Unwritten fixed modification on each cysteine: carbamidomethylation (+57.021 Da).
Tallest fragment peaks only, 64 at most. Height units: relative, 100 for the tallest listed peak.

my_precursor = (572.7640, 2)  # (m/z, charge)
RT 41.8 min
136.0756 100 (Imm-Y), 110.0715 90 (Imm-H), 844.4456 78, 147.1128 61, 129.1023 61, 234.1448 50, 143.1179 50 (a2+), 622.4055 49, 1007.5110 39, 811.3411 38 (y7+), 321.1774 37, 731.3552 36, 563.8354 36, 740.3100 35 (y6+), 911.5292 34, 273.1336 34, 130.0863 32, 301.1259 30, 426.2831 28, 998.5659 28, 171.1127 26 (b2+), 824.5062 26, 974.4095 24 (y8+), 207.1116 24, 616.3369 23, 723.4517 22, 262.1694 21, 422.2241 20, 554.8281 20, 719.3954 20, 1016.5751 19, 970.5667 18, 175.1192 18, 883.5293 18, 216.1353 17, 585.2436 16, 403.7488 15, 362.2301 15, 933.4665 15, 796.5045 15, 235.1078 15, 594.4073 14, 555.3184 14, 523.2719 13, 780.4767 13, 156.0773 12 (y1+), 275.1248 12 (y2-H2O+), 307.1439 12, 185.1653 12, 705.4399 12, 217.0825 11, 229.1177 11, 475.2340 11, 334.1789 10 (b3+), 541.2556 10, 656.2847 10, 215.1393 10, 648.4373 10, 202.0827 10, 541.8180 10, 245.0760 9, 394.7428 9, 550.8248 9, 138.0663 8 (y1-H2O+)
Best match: AVYAGENFHH (prob. 55%) / another sequence or form (prob. 45%)
Neutral mass: 1143.513 Da

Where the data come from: Peptides were generated by digestion with trypsin. Fragmentation method: HCD.